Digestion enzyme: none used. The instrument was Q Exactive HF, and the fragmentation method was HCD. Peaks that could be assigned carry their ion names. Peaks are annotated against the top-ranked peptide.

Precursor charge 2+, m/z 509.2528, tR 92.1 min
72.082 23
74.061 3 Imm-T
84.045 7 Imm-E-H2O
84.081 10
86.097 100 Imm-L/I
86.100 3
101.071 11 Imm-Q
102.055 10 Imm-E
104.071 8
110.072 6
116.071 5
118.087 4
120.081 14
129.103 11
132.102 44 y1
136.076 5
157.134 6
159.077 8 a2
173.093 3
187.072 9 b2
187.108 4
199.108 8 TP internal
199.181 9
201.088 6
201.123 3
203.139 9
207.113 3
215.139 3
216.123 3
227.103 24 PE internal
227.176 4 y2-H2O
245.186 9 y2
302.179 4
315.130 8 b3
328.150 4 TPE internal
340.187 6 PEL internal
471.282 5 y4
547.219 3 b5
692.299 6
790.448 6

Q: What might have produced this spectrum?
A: GEQMTPELL
Estimated probability: 0.99

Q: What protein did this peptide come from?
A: Chromodomain-helicase-DNA-binding protein 8 (CHD8, Q9HCK8), residues 2135 to 2143.

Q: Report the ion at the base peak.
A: Peak at m/z 86.097, assigned Imm-L/I: the immonium ion of leucine or isoleucine.

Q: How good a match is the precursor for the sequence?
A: Calculated m/z 509.2497 implies an error of +6.1 ppm.

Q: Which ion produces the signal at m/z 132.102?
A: At m/z 132.102 the ion is y1, which denotes the last residue (L), charge 1+.